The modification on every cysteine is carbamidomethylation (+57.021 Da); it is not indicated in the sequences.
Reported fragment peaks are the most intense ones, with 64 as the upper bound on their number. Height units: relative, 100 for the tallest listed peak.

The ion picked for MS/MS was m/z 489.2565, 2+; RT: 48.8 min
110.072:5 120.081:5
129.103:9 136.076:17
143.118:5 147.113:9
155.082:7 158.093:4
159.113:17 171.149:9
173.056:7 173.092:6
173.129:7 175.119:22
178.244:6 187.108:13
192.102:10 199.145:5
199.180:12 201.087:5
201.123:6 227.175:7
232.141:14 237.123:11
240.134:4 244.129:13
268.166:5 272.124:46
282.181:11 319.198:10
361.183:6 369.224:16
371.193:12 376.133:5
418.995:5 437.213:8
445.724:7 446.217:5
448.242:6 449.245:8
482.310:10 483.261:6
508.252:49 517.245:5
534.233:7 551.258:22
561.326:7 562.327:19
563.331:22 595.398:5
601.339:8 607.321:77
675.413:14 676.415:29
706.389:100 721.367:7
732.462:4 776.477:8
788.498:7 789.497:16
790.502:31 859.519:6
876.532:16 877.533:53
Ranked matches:
#1 DGVVVFEGR (99%)
Modified residues: none; Chemical formula: C43H68N12O14; Intensity explained: 39%; Cleavages seen: 7 of 8; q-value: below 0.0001; Residues the ladder does not order: D1-G2
Annotated peaks:
120.081,imm(F)
158.093,y1-NH3
173.056,b2
175.119,y1
232.141,y2
244.129,a3
272.124,b3
361.183,y3
371.193,b4
508.252,y4
607.321,y5
706.389,y6

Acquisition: organism=Moorella thermoacetica ATCC 39073. Sample details: strain: ATCC 39073. The proteins had been digested by trypsin. Spectra were acquired by HCD fragmentation; the instrument was Orbitrap Fusion Lumos.